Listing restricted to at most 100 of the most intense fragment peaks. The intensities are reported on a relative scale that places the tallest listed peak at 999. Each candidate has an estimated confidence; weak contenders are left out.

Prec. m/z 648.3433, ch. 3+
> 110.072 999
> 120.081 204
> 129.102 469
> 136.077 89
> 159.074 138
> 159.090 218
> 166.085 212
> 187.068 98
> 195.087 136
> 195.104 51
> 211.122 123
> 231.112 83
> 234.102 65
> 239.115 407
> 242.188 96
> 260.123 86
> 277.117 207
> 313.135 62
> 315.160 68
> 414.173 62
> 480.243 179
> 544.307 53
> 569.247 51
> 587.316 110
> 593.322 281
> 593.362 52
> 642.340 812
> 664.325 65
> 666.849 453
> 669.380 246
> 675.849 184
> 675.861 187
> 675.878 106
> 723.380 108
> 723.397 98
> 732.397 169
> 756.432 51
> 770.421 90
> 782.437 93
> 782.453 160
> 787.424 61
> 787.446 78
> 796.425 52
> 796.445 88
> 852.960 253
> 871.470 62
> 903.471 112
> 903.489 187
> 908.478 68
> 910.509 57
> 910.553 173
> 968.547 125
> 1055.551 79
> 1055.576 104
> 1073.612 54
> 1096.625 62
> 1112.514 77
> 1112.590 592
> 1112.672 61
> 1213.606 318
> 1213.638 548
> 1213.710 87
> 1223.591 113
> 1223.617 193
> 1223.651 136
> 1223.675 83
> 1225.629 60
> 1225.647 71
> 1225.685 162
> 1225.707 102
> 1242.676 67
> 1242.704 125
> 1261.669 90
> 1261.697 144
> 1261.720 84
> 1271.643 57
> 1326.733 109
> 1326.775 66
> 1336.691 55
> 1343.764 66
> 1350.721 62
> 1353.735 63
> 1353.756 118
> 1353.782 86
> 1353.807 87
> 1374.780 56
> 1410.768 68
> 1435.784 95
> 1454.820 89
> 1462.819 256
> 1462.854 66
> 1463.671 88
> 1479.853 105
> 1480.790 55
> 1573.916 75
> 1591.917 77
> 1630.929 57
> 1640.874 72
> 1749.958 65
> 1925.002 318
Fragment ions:
* 166.09 = y1
* 480.24 = y4
* 593.32 = y5
* 1261.70 = y11
* 1374.78 = y12
* 852.96 = y15²⁺
* 903.49 = y16²⁺
* 239.12 = b2
* 569.25 = b5
* 1350.72 = b12
* 675.85 = b12²⁺
* 732.40 = b13²⁺
* 1591.92 = b14
* 796.45 = b14²⁺
* 277.12 = y2-H2O
* 664.33 = b6-H2O
* 666.85 = b12-H2O²⁺
* 723.38 = b13-H2O²⁺
* 787.42 = b14-H2O²⁺
* 1630.93 = b15-H2O
* 211.12 = a2
* 642.34 = precursor-H2O³⁺
* 159.07 = internal-TG
* 187.07 = internal-GE
* 242.19 = internal-LK
* 110.07 = immonium H
* 120.08 = immonium F
* 159.09 = immonium W
Best hit: HTGSWIGLRNLDLKGEF
Certainty: near certain, 99%
Could also be: none
Chemical formula: C88H135N25O25
Monoisotopic mass: 1942.0061 Da
Matched intensity: 41%
Backbone bonds with an ion: 8 of 16
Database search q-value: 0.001
Observed mass: 1942.008 Da
Order not shown by the fragments: G3-W5, G7-D12, G15-E16

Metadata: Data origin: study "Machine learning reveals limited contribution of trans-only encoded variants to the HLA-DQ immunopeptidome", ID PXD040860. Derived from Homo sapiens. Sample details: run type: fraction series; strain: IHW09004; material: HLA-homozygous B lymphoblastoid cells; medium: RPMI with 15% fetal bovine serum and sodium pyruvate; extract: HLA-DQ-bound peptides (SPVL3 antibody affinity eluate); fraction: RP-HPLC fraction 24. Take into account that no protease digestion was applied to these peptides. Tandem mass spectra were obtained on TripleTOF 5600.